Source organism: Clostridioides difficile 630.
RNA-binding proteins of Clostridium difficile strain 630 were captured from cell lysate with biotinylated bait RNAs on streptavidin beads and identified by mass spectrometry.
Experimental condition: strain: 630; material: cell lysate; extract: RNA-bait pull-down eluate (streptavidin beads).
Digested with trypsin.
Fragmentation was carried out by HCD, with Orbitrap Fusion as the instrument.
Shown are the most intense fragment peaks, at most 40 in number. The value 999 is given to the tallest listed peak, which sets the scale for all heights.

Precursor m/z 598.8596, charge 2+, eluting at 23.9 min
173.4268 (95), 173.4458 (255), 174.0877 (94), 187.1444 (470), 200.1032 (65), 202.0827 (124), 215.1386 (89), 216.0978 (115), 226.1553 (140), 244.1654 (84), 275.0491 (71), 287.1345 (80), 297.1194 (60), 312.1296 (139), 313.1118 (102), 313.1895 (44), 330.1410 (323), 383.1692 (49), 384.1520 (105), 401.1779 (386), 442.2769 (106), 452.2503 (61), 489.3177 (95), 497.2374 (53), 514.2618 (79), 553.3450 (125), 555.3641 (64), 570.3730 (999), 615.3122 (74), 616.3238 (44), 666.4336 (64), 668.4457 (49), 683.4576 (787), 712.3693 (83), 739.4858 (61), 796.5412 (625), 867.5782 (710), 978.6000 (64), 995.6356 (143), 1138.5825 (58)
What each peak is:
y5 570.3730
y6 683.4576
y7 796.5412
y8 867.5782
y9 995.6356
b2 202.0827
b3 330.1410
b4 401.1779
b5 514.2618
y5-NH3 553.3450
y6-NH3 666.4336
b3-H2O 312.1296
b3-NH3 313.1118
b4-H2O 383.1692
b4-NH3 384.1520
b5-NH3 497.2374
a2 174.0877
int(QA) 200.1032
int(SQ) 216.0978
int(SQA) 287.1345
int(QAI) 313.1895
Best hit: NSQAILPLRGK
Probability correct: 99%
Modified residues: none; Share of listed intensity explained: 72%; Bond coverage: 5 of 10; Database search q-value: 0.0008; Order taken from the database: N1-S2, P7-K11